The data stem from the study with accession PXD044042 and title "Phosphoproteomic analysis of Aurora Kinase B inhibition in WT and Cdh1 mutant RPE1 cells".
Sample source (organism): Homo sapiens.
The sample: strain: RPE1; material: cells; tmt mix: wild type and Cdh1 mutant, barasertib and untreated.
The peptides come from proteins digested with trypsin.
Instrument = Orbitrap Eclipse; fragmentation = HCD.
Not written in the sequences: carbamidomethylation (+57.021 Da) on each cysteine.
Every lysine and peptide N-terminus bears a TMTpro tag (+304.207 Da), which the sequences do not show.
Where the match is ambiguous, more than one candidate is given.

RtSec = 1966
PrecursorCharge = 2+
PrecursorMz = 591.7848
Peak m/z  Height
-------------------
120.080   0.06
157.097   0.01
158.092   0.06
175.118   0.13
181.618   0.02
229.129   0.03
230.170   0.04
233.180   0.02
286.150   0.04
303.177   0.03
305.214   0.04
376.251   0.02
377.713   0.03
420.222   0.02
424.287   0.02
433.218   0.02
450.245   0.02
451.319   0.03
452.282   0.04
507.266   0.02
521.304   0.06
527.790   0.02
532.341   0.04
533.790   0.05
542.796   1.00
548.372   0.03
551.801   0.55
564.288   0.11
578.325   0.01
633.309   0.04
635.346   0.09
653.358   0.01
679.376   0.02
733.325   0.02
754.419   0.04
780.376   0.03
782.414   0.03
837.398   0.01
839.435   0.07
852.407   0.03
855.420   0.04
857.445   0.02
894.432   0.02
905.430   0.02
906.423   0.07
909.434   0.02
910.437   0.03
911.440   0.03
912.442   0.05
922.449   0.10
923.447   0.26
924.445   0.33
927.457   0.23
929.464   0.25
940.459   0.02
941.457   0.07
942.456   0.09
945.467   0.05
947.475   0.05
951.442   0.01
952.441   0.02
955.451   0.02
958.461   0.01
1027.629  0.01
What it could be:
1. FS[Phospho]GGFGAR, probability 99%
Formula: C44[13C]7H77N12[15N]2O16P | Monoisotopic mass: 1181.5555 Da | Precursor error: -0.4 ppm | Backbone bonds with an ion: 6 of 7 | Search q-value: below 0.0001 | Measured neutral mass: 1181.555 Da
Assignments: prec-H3PO4 2+ at 542.796 | y1 at 175.118 | y6 at 564.288 | b4-H3PO4 at 635.346 | b6-H3PO4 at 839.435 | F immonium at 120.080 | y1-NH3 at 158.092 | b2-H3PO4 at 521.304 | y7-H3PO4 at 633.309 | y3-NH3 at 286.150 | b1 at 452.282 | tag ion at 305.214 | b5-H3PO4 at 782.414 | y3 at 303.177 | y2-NH3 at 229.129 | y5 at 507.266 | a1 at 424.287 | y4 at 450.245 | b4 at 733.325 | y4-NH3 at 433.218 | b3-H3PO4 at 578.325